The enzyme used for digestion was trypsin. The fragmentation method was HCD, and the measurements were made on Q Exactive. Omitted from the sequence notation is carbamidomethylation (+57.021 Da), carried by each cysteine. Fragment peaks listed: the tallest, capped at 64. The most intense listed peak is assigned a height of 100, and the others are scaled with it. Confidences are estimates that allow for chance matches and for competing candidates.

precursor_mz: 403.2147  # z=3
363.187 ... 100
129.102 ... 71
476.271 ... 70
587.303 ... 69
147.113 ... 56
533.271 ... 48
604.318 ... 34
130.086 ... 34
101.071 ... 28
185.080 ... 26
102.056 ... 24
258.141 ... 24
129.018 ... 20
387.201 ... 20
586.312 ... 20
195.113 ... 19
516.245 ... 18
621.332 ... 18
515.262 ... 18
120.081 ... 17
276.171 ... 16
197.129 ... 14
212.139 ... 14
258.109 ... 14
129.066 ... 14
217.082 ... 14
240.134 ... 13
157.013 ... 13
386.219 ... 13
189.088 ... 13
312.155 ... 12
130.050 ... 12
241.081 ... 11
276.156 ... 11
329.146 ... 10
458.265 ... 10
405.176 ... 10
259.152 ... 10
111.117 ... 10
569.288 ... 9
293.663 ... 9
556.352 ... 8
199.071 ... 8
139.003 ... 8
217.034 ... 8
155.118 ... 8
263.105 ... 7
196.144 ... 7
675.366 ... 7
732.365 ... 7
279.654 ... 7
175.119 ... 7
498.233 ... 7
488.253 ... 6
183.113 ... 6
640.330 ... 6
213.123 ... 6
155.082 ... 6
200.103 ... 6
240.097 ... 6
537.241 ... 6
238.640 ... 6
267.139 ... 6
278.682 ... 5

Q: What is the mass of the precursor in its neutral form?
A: The m/z less the proton mass (1.00728), all multiplied by 3, is 1206.622 Da.

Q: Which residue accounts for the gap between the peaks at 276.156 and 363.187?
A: Subtraction gives 87.031, which matches the residue mass of serine (S) (87.032).

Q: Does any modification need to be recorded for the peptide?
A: No, there is none to report.

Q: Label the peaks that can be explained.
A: y1 +K (147.113); y2 +E (276.156); y3 +S (363.187); y4 +L (476.271); y4²⁺ (238.640); y6 +AQ (675.366); b2 +KF (276.171); b4 +QE (533.271); b4²⁺ (267.139); b6 +AQ (732.365); y1-H2O (129.102); y1-NH3 (130.086); y2-H2O (258.141); y4-H2O (458.265); y5-H2O (586.312); y5-NH3 (587.303); y5-H2O²⁺ (293.663); b3-H2O (386.219); b3-NH3 (387.201); b4-H2O (515.262); b4-NH3 (516.245); p²⁺ (604.318); internal SE-CO (189.088); internal SE-H2O (199.071); internal AQ (200.103); internal SE (217.082); internal QE-H2O (240.097); internal QE (258.109); internal QEA (329.146); internal FQE (405.176); immonium Q (101.071); immonium E (102.056); immonium F (120.081)

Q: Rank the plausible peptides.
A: KFQEAQLSEK
How sure: almost certain, 99%
Alternatives: none

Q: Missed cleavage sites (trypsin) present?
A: 1: after K1.

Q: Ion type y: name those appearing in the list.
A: y1, y2, y3, y4 and y6.